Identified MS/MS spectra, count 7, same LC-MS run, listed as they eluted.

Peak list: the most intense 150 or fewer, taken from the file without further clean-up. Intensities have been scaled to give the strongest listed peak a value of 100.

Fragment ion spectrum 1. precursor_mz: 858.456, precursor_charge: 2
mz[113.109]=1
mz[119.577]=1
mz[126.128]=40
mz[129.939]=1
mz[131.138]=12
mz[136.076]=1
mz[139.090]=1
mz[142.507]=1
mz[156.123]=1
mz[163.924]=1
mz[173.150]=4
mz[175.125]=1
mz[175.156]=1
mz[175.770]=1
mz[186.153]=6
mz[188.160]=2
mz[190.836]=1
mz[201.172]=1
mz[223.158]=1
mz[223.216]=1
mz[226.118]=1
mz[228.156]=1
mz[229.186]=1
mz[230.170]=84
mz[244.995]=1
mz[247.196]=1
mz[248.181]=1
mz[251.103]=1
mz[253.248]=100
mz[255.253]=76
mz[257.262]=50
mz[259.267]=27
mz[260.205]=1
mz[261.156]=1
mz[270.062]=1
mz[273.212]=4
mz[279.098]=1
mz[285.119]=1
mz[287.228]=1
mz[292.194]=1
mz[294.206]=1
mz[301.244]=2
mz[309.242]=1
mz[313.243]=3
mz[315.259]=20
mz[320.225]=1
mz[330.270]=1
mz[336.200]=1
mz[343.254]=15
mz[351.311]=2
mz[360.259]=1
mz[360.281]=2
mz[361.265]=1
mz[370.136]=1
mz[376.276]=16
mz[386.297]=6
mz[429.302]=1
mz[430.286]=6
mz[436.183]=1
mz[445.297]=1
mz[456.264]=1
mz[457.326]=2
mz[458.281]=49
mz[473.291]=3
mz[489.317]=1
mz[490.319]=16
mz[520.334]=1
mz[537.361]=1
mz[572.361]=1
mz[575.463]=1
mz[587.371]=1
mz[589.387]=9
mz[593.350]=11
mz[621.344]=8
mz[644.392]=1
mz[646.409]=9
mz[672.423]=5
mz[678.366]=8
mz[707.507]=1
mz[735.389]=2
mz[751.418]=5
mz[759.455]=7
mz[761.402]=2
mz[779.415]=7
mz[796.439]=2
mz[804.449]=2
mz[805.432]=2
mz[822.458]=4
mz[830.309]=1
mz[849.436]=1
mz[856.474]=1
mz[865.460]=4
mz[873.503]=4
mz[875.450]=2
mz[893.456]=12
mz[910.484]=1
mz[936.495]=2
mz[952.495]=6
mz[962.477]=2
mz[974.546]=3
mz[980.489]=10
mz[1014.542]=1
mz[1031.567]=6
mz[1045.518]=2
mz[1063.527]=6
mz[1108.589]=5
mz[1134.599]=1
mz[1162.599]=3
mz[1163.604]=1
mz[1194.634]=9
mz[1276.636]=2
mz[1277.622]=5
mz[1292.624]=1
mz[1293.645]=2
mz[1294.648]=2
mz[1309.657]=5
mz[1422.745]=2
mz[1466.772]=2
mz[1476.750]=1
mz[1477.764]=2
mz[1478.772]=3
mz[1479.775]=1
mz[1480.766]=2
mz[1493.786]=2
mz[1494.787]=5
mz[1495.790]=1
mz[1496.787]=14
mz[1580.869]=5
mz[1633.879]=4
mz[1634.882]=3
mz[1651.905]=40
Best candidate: [+229.1629]-IDYGTNSM[+15.9949]VNK[+229.1629], probability 99%
Matched peaks:
  376.276 y1
  490.319 y2
  589.387 y3
  343.254 b1
  458.281 b2
  621.344 b3
  678.366 b4
  779.415 b5
  893.456 b6
  980.489 b7
  473.291 y2-17
  572.361 y3-17
  672.423 y4-64
  759.455 y5-64
  873.503 y6-64
  974.546 y7-64
  1031.567 y8-64
  1194.634 y9-64
  1309.657 y10-64
  761.402 b5-18
  875.450 b6-18
  962.477 b7-18
  1063.527 b8-64
  1162.599 b9-64
  1276.636 b10-64
  315.259 a1
  430.286 a2
  593.350 a3
  751.418 a5
  865.460 a6
  952.495 a7
  436.183 int(YGTN)
  136.076 Imm-Y
  230.170 intact tag
  126.128 reporter
  131.138 reporter
  1163.604 b9-64+i

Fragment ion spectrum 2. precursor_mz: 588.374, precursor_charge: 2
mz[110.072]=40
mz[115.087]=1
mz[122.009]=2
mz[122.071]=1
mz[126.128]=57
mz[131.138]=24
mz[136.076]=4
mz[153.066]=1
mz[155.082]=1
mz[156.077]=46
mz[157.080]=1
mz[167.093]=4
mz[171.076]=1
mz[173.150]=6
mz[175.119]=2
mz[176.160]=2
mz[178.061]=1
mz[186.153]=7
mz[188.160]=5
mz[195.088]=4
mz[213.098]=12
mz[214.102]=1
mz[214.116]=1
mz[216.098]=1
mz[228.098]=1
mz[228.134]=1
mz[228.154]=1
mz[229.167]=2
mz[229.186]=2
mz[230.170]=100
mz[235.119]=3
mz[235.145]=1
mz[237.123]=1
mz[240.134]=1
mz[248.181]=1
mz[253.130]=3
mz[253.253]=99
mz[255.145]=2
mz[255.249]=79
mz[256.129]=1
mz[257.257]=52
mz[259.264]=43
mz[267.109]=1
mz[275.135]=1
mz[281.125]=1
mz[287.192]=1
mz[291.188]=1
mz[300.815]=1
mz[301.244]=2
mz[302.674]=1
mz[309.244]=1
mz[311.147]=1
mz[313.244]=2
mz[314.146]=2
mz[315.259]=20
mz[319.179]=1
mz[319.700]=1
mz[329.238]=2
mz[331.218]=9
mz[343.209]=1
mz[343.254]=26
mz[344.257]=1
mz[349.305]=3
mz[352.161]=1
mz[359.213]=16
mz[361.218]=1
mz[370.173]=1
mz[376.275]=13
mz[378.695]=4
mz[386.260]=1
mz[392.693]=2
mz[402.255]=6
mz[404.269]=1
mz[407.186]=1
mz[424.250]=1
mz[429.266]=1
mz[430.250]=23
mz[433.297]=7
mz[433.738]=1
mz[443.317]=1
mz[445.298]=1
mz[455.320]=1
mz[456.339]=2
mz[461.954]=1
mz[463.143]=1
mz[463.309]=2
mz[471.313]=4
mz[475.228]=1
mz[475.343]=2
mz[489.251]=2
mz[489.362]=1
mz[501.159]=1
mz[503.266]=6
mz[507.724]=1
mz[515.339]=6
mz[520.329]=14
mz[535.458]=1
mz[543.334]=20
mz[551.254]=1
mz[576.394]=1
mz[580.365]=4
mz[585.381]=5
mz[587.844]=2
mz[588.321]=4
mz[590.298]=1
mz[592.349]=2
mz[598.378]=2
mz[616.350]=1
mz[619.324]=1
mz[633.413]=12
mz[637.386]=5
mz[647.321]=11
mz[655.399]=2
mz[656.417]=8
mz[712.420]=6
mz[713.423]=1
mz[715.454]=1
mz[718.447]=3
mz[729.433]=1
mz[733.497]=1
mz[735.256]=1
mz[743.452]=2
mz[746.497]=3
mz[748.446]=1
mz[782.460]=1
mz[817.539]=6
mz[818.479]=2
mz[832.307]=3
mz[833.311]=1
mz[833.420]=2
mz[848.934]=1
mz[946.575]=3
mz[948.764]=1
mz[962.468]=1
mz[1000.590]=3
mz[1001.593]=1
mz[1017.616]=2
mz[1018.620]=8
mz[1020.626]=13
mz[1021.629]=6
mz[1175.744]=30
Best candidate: [+229.1629]-EAILSGK[+229.1629], probability 99%
Matched peaks:
  376.275 y1
  433.297 y2
  520.329 y3
  633.413 y4
  746.497 y5
  817.539 y6
  359.213 b1
  430.250 b2
  543.334 b3
  656.417 b4
  743.452 b5
  782.460 b6-18
  331.218 a1
  402.255 a2
  515.339 a3
  715.454 a5
  1175.744 prec
  230.170 intact tag
  126.128 reporter
  131.138 reporter

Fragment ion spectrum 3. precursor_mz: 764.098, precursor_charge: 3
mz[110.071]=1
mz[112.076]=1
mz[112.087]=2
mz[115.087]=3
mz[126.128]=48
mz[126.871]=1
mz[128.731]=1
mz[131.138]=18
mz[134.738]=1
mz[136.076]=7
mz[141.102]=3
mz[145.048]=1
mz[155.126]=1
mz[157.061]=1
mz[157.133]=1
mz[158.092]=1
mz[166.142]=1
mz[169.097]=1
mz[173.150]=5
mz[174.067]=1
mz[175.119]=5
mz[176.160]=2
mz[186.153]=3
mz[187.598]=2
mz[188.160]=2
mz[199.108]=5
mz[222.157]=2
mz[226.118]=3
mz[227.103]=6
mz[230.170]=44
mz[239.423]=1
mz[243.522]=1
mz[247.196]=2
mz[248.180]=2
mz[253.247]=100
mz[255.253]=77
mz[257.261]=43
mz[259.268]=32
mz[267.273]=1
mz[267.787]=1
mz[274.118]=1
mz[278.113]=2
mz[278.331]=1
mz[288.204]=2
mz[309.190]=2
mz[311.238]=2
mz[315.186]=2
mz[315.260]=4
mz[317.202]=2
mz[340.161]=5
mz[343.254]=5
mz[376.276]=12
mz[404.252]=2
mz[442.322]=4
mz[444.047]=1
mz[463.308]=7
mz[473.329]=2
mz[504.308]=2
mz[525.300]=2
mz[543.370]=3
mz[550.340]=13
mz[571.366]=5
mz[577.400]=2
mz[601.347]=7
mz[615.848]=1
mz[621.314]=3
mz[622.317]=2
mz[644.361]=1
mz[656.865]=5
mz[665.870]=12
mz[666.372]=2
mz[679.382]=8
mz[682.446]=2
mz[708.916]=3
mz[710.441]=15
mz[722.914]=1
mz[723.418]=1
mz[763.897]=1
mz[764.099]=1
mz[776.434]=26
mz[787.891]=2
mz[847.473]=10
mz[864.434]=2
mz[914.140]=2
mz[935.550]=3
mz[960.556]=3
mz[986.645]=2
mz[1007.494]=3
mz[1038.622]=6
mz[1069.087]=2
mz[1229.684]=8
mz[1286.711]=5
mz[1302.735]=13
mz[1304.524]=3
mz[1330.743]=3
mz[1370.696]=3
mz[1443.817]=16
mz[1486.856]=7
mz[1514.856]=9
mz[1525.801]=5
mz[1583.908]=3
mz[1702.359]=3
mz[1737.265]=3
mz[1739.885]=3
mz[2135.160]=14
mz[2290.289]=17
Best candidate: [+229.1629]-LVERPQNYTLAPESSK[+229.1629], probability 99%
Matched peaks:
  376.276 y1
  463.308 y2
  550.340 y3
  679.382 y4
  776.434 y5
  847.473 y6
  960.556 y7
  343.254 b1
  442.322 b2
  571.366 b3
  1229.684 b8
  1330.743 b9
  665.870 b9^2
  1443.817 b10
  1514.856 b11
  710.441 b4-17
  404.252 b5-17^2
  935.550 b6-17
  525.300 b7-17^2
  656.865 b9-18^2
  315.260 a1
  543.370 a3
  1302.735 a9
  1486.856 a11
  764.099 prec^3
  2290.289 prec
  340.161 int(PQN)
  112.087 Imm-R-17
  136.076 Imm-Y
  230.170 intact tag
  126.128 reporter
  131.138 reporter
  666.372 b9^2+i

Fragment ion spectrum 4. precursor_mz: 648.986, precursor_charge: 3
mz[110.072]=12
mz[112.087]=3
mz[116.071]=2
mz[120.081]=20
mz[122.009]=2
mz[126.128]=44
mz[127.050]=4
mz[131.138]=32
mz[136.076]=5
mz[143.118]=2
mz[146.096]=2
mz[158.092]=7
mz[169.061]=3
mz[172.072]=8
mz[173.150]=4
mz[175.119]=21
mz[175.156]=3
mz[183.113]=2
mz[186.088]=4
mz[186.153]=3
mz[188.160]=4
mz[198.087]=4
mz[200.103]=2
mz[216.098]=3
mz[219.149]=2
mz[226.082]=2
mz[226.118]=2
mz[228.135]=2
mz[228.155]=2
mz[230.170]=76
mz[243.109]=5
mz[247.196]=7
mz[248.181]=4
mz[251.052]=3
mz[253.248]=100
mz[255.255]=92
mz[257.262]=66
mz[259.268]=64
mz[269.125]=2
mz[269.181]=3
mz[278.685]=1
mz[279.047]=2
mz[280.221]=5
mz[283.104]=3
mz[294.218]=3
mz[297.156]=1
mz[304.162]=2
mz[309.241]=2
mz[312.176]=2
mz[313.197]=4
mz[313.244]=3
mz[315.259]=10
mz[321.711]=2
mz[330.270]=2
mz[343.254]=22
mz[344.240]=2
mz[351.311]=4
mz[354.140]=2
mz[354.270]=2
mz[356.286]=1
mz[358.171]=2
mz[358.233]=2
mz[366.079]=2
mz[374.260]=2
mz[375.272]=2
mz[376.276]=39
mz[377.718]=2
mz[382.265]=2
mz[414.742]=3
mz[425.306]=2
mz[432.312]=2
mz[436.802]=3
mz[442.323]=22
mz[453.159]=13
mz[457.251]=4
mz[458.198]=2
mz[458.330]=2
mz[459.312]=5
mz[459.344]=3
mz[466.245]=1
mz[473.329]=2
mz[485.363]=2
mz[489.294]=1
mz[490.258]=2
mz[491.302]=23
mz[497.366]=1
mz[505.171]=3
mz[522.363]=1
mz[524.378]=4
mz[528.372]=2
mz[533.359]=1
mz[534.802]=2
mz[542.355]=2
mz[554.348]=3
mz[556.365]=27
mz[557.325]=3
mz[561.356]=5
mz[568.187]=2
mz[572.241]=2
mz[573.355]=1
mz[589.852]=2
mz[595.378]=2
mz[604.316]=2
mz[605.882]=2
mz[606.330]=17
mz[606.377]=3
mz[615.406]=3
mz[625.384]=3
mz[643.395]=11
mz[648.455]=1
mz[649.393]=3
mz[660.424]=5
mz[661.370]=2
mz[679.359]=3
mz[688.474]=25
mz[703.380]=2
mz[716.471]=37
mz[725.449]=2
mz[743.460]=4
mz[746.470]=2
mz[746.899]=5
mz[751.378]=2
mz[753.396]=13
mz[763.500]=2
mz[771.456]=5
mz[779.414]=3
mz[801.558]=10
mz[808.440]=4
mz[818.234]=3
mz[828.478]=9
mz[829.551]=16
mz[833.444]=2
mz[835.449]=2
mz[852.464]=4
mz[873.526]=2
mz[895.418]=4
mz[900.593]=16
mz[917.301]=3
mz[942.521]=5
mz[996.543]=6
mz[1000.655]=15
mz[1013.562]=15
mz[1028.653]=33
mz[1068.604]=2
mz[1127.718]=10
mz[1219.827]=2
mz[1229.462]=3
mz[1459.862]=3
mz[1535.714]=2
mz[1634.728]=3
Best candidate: [+229.1629]-K[+229.1629]EIAQVTC[+45.9877]DC[+45.9877]ER, probability 90%
Matched peaks:
  175.119 y1
  304.162 y2
  453.159 y3
  568.187 y4
  818.234 y6
  917.301 y7
  294.218 b1^2
  716.471 b2
  829.551 b3
  900.593 b4
  1028.653 b5
  1127.718 b6
  746.899 b9^2
  158.092 y1-17
  605.882 b7-18^2
  606.377 b7-17^2
  688.474 a2
  801.558 a3
  1000.655 a5
  112.087 Imm-R-17
  230.170 intact tag
  126.128 reporter
  131.138 reporter

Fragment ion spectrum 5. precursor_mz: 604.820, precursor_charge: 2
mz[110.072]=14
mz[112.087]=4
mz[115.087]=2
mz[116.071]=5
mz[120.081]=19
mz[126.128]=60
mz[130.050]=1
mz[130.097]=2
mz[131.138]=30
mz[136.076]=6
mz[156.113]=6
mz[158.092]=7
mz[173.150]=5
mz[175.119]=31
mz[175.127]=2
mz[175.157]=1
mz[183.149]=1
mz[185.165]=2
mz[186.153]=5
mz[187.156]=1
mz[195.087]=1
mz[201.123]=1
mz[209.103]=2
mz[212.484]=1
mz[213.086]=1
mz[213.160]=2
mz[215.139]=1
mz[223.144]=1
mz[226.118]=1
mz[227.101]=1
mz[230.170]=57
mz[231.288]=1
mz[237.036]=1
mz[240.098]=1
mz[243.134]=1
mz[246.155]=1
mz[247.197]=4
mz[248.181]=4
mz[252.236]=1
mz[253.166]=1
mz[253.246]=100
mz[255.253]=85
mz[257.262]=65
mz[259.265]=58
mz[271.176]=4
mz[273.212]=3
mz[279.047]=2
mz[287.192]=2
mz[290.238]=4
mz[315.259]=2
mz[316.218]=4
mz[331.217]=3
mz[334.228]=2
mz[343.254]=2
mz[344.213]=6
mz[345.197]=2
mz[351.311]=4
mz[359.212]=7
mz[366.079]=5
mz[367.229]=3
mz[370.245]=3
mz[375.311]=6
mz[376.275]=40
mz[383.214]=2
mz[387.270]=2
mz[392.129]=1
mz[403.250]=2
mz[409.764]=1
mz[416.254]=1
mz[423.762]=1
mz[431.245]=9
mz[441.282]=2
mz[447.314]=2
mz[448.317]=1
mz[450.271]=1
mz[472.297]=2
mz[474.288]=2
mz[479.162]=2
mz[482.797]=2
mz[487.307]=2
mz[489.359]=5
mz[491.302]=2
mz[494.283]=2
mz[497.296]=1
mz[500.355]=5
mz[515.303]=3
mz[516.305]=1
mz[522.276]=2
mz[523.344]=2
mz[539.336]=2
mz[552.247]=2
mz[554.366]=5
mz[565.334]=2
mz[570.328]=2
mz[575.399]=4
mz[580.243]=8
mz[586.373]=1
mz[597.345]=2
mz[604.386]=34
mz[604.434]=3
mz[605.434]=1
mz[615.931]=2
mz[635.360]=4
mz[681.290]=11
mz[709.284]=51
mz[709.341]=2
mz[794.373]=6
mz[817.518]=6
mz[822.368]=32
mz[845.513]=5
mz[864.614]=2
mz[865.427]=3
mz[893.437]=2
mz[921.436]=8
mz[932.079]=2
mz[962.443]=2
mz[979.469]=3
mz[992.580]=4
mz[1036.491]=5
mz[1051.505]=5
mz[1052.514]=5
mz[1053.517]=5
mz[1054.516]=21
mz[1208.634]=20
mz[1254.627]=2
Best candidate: [+229.1629]-NSC[+45.9877]ELVLR, probability 90%
Matched peaks:
  175.119 y1
  387.270 y3
  500.355 y4
  865.427 y7
  344.213 b1
  431.245 b2
  580.243 b3
  709.284 b4
  822.368 b5
  921.436 b6
  158.092 y1-17
  271.176 y2-17
  370.245 y3-17
  316.218 a1
  403.250 a2
  552.247 a3
  681.290 a4
  794.373 a5
  893.437 a6
  1208.634 prec
  366.079 int(SC[+45.9877]E)
  392.129 int(C[+45.9877]EL)
  479.162 int(SC[+45.9877]EL)
  112.087 Imm-R-17
  230.170 intact tag
  126.128 reporter
  131.138 reporter

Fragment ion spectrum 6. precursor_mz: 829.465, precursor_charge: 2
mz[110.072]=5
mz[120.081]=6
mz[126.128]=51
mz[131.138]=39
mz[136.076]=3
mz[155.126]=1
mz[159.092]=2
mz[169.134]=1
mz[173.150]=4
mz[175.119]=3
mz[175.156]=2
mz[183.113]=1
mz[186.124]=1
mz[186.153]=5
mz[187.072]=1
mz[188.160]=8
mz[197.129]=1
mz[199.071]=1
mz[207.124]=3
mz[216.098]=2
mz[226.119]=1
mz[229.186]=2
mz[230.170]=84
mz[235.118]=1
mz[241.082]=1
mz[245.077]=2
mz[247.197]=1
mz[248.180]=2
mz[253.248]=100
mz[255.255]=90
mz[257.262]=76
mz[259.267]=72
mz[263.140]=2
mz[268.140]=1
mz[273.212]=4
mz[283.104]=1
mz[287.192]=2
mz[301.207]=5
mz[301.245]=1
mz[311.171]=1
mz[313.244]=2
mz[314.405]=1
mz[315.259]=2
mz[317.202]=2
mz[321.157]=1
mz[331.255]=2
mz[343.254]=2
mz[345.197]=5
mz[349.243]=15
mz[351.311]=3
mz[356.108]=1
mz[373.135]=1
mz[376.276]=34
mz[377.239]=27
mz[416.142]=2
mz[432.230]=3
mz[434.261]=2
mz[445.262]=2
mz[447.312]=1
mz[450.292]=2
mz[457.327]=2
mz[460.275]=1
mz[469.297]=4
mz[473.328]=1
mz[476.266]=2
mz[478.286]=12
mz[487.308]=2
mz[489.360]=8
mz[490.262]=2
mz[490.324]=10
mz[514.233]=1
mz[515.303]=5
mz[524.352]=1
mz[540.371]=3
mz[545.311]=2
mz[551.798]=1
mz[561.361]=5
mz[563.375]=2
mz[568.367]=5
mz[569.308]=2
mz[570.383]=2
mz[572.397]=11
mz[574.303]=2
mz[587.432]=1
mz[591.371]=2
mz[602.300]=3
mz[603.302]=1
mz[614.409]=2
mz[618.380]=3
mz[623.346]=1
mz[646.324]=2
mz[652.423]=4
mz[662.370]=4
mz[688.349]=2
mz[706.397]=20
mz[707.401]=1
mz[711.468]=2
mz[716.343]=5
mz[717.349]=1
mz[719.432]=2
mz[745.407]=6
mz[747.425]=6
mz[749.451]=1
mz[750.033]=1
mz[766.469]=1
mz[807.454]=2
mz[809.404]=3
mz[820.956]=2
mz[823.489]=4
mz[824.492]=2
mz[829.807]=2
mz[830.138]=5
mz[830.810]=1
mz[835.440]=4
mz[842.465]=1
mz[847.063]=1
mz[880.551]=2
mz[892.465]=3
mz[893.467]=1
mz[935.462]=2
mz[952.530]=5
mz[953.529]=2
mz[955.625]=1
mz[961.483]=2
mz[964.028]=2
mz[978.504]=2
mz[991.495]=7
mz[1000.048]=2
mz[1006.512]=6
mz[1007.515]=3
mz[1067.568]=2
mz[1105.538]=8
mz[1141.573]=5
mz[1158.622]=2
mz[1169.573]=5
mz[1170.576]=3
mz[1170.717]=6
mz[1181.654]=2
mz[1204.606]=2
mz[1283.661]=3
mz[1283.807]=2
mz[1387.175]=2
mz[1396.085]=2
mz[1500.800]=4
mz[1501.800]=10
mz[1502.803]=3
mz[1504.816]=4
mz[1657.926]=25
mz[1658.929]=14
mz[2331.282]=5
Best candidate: [+229.1629]-FTLDEGNYIK[+229.1629], probability 99%
Matched peaks:
  376.276 y1
  489.360 y2
  652.423 y3
  766.469 y4
  823.489 y5
  952.530 y6
  377.239 b1
  478.286 b2
  591.371 b3
  706.397 b4
  835.440 b5
  892.465 b6
  1006.512 b7
  1169.573 b8
  460.275 b2-18
  349.243 a1
  450.292 a2
  563.375 a3
  978.504 a7
  1141.573 a8
  820.956 prec-17^2
  1657.926 prec
  120.081 Imm-F
  136.076 Imm-Y
  230.170 intact tag
  126.128 reporter
  131.138 reporter
  707.401 b4+i
  824.492 y5+i
  893.467 b6+i
  953.529 y6+i
  1007.515 b7+i
  1170.576 b8+i
  1658.929 prec+i

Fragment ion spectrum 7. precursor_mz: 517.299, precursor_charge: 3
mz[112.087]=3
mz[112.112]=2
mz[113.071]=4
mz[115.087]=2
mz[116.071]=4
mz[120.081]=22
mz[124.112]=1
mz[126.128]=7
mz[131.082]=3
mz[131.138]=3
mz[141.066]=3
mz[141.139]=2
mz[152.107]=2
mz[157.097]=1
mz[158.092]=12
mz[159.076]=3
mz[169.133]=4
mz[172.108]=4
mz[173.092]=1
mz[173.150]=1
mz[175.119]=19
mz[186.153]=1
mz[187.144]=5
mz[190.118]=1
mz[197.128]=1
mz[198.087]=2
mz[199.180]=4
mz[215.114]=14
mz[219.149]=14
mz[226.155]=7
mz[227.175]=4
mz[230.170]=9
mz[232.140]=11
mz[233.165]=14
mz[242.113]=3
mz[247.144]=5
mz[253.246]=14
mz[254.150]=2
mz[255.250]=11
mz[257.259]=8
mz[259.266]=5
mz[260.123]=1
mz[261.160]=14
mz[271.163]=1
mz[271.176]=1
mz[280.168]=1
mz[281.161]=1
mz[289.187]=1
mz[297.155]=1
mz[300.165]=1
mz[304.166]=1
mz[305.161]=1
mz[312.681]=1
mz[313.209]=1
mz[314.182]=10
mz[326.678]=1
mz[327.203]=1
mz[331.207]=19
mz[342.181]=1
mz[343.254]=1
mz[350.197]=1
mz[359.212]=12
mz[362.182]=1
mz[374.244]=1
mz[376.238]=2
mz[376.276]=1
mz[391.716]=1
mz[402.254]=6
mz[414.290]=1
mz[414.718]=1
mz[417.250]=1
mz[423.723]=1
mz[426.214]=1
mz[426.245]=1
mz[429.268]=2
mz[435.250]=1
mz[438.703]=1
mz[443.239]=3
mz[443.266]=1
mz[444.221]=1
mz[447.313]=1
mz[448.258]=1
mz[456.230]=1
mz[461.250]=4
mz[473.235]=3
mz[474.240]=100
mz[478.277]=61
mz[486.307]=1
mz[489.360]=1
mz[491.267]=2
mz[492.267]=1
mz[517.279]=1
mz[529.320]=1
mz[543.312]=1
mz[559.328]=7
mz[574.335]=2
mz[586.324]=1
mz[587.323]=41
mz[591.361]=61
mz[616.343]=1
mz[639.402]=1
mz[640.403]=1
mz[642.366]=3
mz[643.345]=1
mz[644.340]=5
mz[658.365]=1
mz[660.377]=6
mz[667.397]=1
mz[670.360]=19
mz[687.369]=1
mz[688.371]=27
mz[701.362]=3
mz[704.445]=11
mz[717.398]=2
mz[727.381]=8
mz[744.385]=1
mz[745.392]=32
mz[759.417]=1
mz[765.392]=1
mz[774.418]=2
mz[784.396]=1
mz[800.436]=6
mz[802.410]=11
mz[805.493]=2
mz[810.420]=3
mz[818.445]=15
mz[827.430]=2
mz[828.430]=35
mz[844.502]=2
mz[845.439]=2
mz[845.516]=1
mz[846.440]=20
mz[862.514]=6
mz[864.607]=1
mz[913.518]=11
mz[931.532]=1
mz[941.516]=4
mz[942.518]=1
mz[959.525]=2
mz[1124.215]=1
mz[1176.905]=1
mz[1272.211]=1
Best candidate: [+229.1629]-EDLTGTILFVGR, probability 99%
Matched peaks:
  175.119 y1
  232.140 y2
  331.207 y3
  478.277 y4
  591.361 y5
  704.445 y6
  805.493 y7
  862.514 y8
  359.212 b1
  474.240 b2
  587.323 b3
  688.371 b4
  745.392 b5
  846.440 b6
  959.525 b7
  158.092 y1-17
  215.114 y2-17
  314.182 y3-17
  461.250 y4-17
  574.335 y5-17
  844.502 y8-18
  456.230 b2-18
  670.360 b4-18
  727.381 b5-18
  828.430 b6-18
  941.516 b7-18
  559.328 a3
  660.377 a4
  717.398 a5
  818.445 a6
  931.532 a7
  131.082 int(TG-28)
  141.066 int(TG-18)
  157.097 int(VG)
  159.076 int(TG)
  199.180 int(IL-28)
  219.149 int(FV-28)
  227.175 int(IL)
  233.165 int(LF-28)
  242.113 int(TGT-18)
  247.144 int(FV)
  260.123 int(TGT)
  261.160 int(LF)
  304.166 int(FVG)
  374.244 int(ILF)
  417.250 int(LFVG)
  112.087 Imm-R-17
  120.081 Imm-F
  230.170 intact tag
  126.128 reporter
  131.138 reporter
  942.518 b7-18+i

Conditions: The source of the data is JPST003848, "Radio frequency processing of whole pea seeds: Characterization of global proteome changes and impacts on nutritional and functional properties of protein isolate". The biological source of the sample is Lathyrus oleraceus subsp. oleraceus. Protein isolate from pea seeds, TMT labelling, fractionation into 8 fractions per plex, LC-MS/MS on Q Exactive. The digestion used trypsin. Instrument used: Q Exactive.